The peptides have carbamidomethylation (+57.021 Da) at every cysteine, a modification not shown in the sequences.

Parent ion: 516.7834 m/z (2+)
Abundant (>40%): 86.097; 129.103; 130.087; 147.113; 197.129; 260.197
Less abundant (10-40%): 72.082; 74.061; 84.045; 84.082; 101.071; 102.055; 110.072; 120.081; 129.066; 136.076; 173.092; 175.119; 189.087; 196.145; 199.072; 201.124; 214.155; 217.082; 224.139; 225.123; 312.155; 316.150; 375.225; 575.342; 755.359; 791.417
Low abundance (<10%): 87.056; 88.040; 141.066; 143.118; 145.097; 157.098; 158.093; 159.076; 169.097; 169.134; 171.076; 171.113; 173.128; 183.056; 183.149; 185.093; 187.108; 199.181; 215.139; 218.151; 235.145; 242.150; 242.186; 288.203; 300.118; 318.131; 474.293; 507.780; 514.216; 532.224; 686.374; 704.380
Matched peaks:
y(1): 147.113
y(2): 260.197
y(3): 375.225
y(4): 474.293
y(5): 575.342
y(6): 704.380
y(7): 791.417
b(2): 242.150
y(1)-18: 129.103
y(1)-17: 130.087
y(2)-18: 242.186
y(6)-18: 686.374
b(2)-18: 224.139
b(2)-17: 225.123
b(3)-17: 312.155
b(7)-18: 755.359
a(1): 101.071
a(2): 214.155
precursor-18^2+: 507.780
internal LS-28: 173.128
internal SE-28: 189.087
internal SE-18: 199.072
internal LS: 201.124
internal SE: 217.082
internal SET-18: 300.118
internal TVD: 316.150
internal SET: 318.131
immonium V: 72.082
immonium T: 74.061
immonium E-18: 84.045
immonium K-17: 84.082
immonium L/I: 86.097
immonium D: 88.040
immonium E: 102.055
Best hit: QLSETVDIK
ID confidence: confident
Not ruled out: none
Monoisotopic mass: 1031.5499 Da
Cleavages seen: 7 of 8
Organism: Caenorhabditis elegans

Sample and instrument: Organisms in this study: Caenorhabditis elegans and Homo sapiens. Proteolysis was carried out with trypsin. Instrument used: Q Exactive HF. Fragmentation used: HCD.